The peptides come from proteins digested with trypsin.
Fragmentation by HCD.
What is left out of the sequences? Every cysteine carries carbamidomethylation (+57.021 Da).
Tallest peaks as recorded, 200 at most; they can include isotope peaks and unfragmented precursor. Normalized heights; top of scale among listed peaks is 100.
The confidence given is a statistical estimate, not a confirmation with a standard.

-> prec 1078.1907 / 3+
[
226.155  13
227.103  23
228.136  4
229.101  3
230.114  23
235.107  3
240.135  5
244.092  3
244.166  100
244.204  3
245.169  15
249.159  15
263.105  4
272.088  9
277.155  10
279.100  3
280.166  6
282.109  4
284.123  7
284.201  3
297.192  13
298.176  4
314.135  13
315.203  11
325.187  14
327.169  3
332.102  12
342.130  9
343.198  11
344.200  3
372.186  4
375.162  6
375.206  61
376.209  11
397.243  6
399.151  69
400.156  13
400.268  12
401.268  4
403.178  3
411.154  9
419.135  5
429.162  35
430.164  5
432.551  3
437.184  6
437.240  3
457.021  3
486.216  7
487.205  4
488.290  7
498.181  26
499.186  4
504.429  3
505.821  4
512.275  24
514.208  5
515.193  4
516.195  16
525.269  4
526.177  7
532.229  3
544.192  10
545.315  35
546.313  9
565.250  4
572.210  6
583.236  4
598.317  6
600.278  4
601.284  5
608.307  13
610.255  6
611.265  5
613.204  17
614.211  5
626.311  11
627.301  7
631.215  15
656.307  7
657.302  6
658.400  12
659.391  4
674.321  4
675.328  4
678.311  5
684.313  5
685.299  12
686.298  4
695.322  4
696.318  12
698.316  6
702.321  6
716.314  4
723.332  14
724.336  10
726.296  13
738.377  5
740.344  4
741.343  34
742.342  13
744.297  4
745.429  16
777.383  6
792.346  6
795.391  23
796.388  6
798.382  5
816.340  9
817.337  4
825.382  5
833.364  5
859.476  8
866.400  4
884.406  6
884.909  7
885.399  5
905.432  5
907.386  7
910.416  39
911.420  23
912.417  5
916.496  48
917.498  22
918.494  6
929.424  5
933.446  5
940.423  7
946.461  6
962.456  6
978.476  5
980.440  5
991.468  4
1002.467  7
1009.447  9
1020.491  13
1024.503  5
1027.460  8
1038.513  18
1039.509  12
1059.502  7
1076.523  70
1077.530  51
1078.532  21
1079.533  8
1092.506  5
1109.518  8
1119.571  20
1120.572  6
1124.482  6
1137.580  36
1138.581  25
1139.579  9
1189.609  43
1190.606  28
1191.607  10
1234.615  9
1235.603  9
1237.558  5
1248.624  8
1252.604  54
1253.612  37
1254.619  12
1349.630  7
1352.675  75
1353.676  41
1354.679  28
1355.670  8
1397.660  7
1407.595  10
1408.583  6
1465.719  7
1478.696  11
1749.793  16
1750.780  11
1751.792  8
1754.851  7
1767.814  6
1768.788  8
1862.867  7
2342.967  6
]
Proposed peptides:
#1 AGTLPDADPSLVDPESDSIYLCGNSLGLMPK: high
Mass error: +5.8 ppm | Matched intensity: 67% | Bonds covered: 20 of 30 | Observed mass: 3231.550 Da | Residues the ladder does not order: A1-T3, P5-A7, P9-L11, P14-E15, S16-S18, P30-K31
Ion assignments:
  244.166 y2
  1352.675 y12
  1076.523 y10
  399.151 PDAD internal
  375.206 y3
  1252.604 b13
  1077.530 y10 M+1
  916.496 y9
  1189.609 y11
  1353.676 y12 M+1
  1253.612 b13 M+1
  1137.580 b12
  545.315 y5
  429.162 DPES internal
  741.343 b8
  1354.679 y12 M+2
  1190.606 y11 M+1
  1138.581 b12 M+1
  512.275 PSLVD internal
  227.103 PE internal
  230.114 b3
  917.498 y9 M+1
  1078.532 y10 M+2
  1119.571 b12-H2O
  1038.513 b11
  1749.793 b18-H2O
  745.429 y7
  516.195 PESDS internal
  245.169 y2 M+1
  249.159 IY-CO internal
  723.332 b8-H2O
  325.187 b4-H2O
  400.156 PDAD internal M+1
  742.342 b8 M+1
  314.135 PES internal
  1020.491 b11-H2O
  608.307 b7-H2O
  226.155 y2-H2O
  658.400 y6
  1039.509 b11 M+1
  332.102 CGN internal
  1254.619 b13 M+2
  626.311 b7
  1478.696 b15
  343.198 b4
  315.203 a4
  376.209 y3 M+1
  277.155 IY internal
  1191.607 y11 M+2
  724.336 b8-H2O M+1
  546.313 y5 M+1
  342.130 DPE internal
  1139.579 b12 M+2
  859.476 y8
  1079.533 y10 M+3
  488.290 y4
  1059.502 y10-NH3
  1862.867 b19-H2O
  1754.851 y16
  284.123 PDA internal
  397.243 PSLV internal
  280.166 PSL-H2O internal
  918.494 y9 M+2
  598.317 a7
  1120.572 b12-H2O M+1
  437.184 YLC internal
  1767.814 b18
  419.135 CGNS internal
  430.164 DPES internal M+1
  933.446 y17-H2O++
  372.186 GNSL internal
  298.176 PSL internal
  583.236 PDADPS internal
  344.200 b4 M+1
  229.101 MP internal